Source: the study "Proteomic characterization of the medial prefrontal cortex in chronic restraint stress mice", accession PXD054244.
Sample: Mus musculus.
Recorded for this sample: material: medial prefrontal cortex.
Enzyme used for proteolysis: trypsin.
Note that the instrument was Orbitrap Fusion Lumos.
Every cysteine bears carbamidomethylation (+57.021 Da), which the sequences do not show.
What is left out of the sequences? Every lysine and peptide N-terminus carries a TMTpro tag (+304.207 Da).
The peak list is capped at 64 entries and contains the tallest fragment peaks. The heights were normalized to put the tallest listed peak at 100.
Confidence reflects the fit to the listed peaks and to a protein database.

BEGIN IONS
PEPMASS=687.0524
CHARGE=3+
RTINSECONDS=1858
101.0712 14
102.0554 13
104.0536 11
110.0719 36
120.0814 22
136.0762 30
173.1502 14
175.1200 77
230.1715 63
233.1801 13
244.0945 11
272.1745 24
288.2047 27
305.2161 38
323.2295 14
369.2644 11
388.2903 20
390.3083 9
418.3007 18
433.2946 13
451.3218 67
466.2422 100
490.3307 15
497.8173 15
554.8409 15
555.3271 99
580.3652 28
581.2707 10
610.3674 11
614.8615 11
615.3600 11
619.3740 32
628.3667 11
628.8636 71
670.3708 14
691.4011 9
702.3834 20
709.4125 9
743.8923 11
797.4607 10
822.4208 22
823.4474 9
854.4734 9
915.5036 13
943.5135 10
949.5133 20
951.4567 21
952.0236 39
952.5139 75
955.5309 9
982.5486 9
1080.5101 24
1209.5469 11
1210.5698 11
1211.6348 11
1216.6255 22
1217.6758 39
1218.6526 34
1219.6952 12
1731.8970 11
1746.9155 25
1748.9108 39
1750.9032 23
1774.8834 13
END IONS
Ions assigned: 175.1200 y1 +R, 466.2422 y3 +YQ, 581.2707 y4 +D, 822.4208 y6 +LQ, 951.4567 y7 +E, 1080.5101 y8 +E, 1209.5469 y9 +E, 418.3007 b1 +L, 490.3307 b3++ +KE, 554.8409 b4++ +E, 619.3740 b5++ +E, 797.4607 b8++ +LQD, 610.3674 b5-H2O++, 390.3083 a1, 691.4011 internal KEE, 101.0712 immonium Q, 102.0554 immonium E, 136.0762 immonium Y, 305.2161 cleaved tag
Match: LKEEELQDYQR 0.99
Formula: C78[13C]14H149N19[15N]4O29; Theoretical neutral mass: 2058.1243 Da; Mass error: +5.4 ppm; Matched intensity: 31%; Cleavages seen: 8 of 10; Protein match: Cingulin-like protein 1 (Cgnl1, Q6AW69); Residues: 1012-1022; Observed mass: 2058.135 Da